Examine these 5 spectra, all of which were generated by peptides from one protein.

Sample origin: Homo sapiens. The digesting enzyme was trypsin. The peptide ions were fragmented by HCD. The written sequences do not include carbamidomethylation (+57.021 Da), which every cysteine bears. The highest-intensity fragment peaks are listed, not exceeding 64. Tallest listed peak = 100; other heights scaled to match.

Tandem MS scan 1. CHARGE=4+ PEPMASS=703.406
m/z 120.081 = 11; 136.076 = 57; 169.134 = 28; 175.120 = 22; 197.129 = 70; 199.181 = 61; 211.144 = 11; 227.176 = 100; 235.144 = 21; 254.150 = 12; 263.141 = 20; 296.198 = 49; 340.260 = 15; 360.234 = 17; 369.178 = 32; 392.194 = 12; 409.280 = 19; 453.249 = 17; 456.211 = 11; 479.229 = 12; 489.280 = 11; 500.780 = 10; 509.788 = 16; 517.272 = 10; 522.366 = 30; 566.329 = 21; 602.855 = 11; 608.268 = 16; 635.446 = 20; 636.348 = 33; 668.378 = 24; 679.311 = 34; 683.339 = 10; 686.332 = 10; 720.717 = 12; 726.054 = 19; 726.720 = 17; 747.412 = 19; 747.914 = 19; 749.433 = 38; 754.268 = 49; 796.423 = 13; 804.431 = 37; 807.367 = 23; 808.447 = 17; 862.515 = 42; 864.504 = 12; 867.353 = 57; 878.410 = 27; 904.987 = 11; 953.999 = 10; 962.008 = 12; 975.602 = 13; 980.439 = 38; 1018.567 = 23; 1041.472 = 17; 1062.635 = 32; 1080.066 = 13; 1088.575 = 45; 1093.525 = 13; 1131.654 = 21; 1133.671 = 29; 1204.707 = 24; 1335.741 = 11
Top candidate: LLIPVVPGVDSLNSAMAASILLFEGKR
Confidence: 99%
Ion assignments:
| m/z | ion |
|---|---|
| 175.120 | y1 |
| 360.234 | y3 |
| 489.280 | y4 |
| 636.348 | y5 |
| 749.433 | y6 |
| 862.515 | y7 |
| 975.602 | y8 |
| 1062.635 | y9 |
| 1133.671 | y10 |
| 1204.707 | y11 |
| 602.855 | y11(2+) |
| 1335.741 | y12 |
| 668.378 | y12(2+) |
| 747.412 | y14(2+) |
| 804.431 | y15(2+) |
| 962.008 | y18(2+) |
| 1088.575 | y21(2+) |
| 726.054 | y21(3+) |
| 227.176 | b2 |
| 340.260 | b3 |
| 635.446 | b6 |
| 1080.066 | y21-NH3(2+) |
| 199.181 | a2 |
| 169.134 | internal PV-CO |
| 197.129 | internal PV |
| 211.144 | internal IP |
| 254.150 | internal VPG |
| 296.198 | internal PVV |
| 369.178 | internal PGVD |
| 409.280 | internal IPVV |
| 456.211 | internal PGVDS |
| 120.081 | immonium F |
| 747.914 | y14(2+) isotope |

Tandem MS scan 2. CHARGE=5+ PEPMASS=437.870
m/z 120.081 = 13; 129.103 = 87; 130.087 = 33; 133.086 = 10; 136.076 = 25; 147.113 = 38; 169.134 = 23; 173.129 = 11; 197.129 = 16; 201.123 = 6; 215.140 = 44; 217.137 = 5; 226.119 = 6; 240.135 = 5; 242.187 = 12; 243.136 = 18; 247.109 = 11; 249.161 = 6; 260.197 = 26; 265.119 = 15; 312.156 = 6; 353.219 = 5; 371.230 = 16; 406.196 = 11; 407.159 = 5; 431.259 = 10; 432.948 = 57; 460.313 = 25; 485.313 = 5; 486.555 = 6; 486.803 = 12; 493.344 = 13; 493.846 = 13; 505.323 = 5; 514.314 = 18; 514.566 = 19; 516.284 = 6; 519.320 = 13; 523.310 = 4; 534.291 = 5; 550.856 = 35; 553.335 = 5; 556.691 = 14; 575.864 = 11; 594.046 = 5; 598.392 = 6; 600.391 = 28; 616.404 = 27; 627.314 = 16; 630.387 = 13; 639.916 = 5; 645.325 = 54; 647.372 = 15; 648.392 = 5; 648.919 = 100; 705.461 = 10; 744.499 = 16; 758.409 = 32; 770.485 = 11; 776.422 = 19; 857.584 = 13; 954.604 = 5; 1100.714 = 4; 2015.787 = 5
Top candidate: LEYLKELPVDKLKGVSLIK
Confidence: 99%
Ion assignments:
| m/z | ion |
|---|---|
| 147.113 | y1 |
| 260.197 | y2 |
| 460.313 | y4 |
| 616.404 | y6 |
| 744.499 | y7 |
| 857.584 | y8 |
| 493.344 | y9(2+) |
| 1100.714 | y10 |
| 550.856 | y10(2+) |
| 600.391 | y11(2+) |
| 648.919 | y12(2+) |
| 432.948 | y12(3+) |
| 705.461 | y13(2+) |
| 594.046 | y16(3+) |
| 243.136 | b2 |
| 406.196 | b3 |
| 647.372 | b5 |
| 776.422 | b6 |
| 129.103 | y1-H2O |
| 130.087 | y1-NH3 |
| 242.187 | y2-H2O |
| 598.392 | y6-H2O |
| 639.916 | y12-H2O(2+) |
| 758.409 | b6-H2O |
| 215.140 | a2 |
| 169.134 | internal PV-CO |
| 173.129 | internal SL-CO |
| 197.129 | internal PV |
| 201.123 | internal SL |
| 312.156 | internal PVD |
| 353.219 | internal LKE-H2O |
| 371.230 | internal LKE |
| 485.313 | internal DKLK |
| 534.291 | internal EYLK |
| 553.335 | internal PVDKL |
| 136.076 | immonium Y |
| 493.846 | y9(2+) isotope |

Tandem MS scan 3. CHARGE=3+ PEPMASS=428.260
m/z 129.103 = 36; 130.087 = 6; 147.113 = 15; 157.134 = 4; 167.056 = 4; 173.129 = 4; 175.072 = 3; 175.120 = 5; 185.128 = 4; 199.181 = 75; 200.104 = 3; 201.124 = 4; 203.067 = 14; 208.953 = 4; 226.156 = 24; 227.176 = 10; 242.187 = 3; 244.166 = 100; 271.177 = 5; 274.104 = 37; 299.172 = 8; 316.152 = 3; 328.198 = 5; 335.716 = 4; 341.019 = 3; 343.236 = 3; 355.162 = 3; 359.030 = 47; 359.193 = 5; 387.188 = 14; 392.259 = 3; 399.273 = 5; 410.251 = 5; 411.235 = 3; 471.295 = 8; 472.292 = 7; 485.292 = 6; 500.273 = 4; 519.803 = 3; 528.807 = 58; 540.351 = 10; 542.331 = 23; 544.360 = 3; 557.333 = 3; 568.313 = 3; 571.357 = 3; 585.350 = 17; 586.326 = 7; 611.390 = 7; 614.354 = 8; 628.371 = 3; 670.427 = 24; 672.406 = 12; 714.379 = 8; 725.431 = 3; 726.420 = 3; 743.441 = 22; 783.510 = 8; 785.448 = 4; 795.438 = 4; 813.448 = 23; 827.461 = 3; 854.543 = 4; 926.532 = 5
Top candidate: LISDALKAGAVPK
Confidence: 90%
Ion assignments:
| m/z | ion |
|---|---|
| 147.113 | y1 |
| 244.166 | y2 |
| 343.236 | y3 |
| 471.295 | y5 |
| 542.331 | y6 |
| 670.427 | y7 |
| 335.716 | y7(2+) |
| 783.510 | y8 |
| 392.259 | y8(2+) |
| 854.543 | y9 |
| 485.292 | y10(2+) |
| 528.807 | y11(2+) |
| 585.350 | y12(2+) |
| 227.176 | b2 |
| 500.273 | b5 |
| 129.103 | y1-H2O |
| 130.087 | y1-NH3 |
| 226.156 | y2-H2O |
| 519.803 | y11-H2O(2+) |
| 199.181 | a2 |
| 157.134 | internal AL-CO |
| 173.129 | internal IS-CO |
| 175.072 | internal SD-CO |
| 185.128 | internal AL |
| 200.104 | internal AGA |
| 201.124 | internal IS |
| 203.067 | internal SD |
| 242.187 | internal LK |
| 274.104 | internal SDA |
| 299.172 | internal AGAV |
| 316.152 | internal ISD |
| 328.198 | internal KAGA |
| 387.188 | internal ISDA |

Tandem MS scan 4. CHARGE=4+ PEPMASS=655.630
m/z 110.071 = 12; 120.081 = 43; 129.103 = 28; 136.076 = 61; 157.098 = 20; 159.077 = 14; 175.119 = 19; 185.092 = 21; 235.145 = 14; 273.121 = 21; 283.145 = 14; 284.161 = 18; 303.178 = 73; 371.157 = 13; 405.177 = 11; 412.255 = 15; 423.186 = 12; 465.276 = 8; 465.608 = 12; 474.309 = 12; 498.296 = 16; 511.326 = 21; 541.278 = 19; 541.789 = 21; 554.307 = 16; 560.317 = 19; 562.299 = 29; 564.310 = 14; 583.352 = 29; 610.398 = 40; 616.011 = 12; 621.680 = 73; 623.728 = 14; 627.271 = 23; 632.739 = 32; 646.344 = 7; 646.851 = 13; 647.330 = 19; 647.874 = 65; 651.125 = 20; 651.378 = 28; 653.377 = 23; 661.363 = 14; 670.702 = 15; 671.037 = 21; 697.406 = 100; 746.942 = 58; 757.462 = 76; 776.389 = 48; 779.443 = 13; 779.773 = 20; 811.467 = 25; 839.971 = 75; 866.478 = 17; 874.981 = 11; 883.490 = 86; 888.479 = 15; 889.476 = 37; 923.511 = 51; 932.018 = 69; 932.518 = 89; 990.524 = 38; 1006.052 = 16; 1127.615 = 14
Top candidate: SPVKVVFPSGEVVEQKRAPGKQPR
Confidence: 90%
Ion assignments:
| m/z | ion |
|---|---|
| 175.119 | y1 |
| 583.352 | y10(2+) |
| 647.874 | y11(2+) |
| 697.406 | y12(2+) |
| 465.276 | y12(3+) |
| 746.942 | y13(2+) |
| 498.296 | y13(3+) |
| 811.467 | y14(2+) |
| 839.971 | y15(2+) |
| 560.317 | y15(3+) |
| 883.490 | y16(2+) |
| 932.018 | y17(2+) |
| 621.680 | y17(3+) |
| 670.702 | y18(3+) |
| 779.443 | y21(3+) |
| 185.092 | b2 |
| 284.161 | b3 |
| 412.255 | b4 |
| 511.326 | b5 |
| 610.398 | b6 |
| 757.462 | b7 |
| 1127.615 | b11 |
| 564.310 | b11(2+) |
| 874.981 | y16-NH3(2+) |
| 923.511 | y17-NH3(2+) |
| 157.098 | a2 |
| 651.125 | parent-H2O(4+) |
| 651.378 | parent-NH3(4+) |
| 371.157 | internal PSGE |
| 474.309 | internal KVVF |
| 120.081 | immonium F |
| 465.608 | y12(3+) isotope |
| 671.037 | y18(3+) isotope |
| 779.773 | y21(3+) isotope |
| 932.518 | y17(2+) isotope |

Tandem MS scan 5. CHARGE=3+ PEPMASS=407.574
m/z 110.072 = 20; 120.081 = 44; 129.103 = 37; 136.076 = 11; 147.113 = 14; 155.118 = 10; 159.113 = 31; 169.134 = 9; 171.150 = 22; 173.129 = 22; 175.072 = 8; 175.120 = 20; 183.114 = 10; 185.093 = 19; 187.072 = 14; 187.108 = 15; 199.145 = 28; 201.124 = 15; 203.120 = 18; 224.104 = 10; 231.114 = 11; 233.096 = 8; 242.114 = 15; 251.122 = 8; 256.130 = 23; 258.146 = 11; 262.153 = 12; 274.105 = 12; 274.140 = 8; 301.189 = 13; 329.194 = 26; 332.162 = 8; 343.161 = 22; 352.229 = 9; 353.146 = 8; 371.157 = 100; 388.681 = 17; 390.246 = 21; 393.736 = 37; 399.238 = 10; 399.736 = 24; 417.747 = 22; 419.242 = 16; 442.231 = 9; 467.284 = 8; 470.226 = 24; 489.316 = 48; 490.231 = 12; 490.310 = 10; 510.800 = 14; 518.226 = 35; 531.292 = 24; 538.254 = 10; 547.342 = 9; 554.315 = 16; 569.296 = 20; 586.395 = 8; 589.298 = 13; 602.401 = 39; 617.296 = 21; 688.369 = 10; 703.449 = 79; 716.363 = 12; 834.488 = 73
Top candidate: LSSVMTIVKSR
Confidence: 99%
Ion assignments:
| m/z | ion |
|---|---|
| 175.120 | y1 |
| 262.153 | y2 |
| 390.246 | y3 |
| 489.316 | y4 |
| 602.401 | y5 |
| 703.449 | y6 |
| 352.229 | y6(2+) |
| 834.488 | y7 |
| 417.747 | y7(2+) |
| 467.284 | y8(2+) |
| 510.800 | y9(2+) |
| 554.315 | y10(2+) |
| 201.124 | b2 |
| 183.114 | b2-H2O |
| 173.129 | a2 |
| 256.130 | internal SSV-H2O |
| 274.140 | internal SSV |
| 332.162 | internal VMT |

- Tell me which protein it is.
  rRNA methyltransferase 3, mitochondrial (MRM3, Q9HC36).

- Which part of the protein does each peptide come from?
  SPVKVVFPSGEVVEQKRAPGKQPR (36-59), LSSVMTIVKSR (104-114), LISDALKAGAVPK (130-142), LEYLKELPVDKLKGVSLIK (149-167), LLIPVVPGVDSLNSAMAASILLFEGKR (378-404).

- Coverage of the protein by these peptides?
  They cover 22% of the protein, 94 of its 420 residues.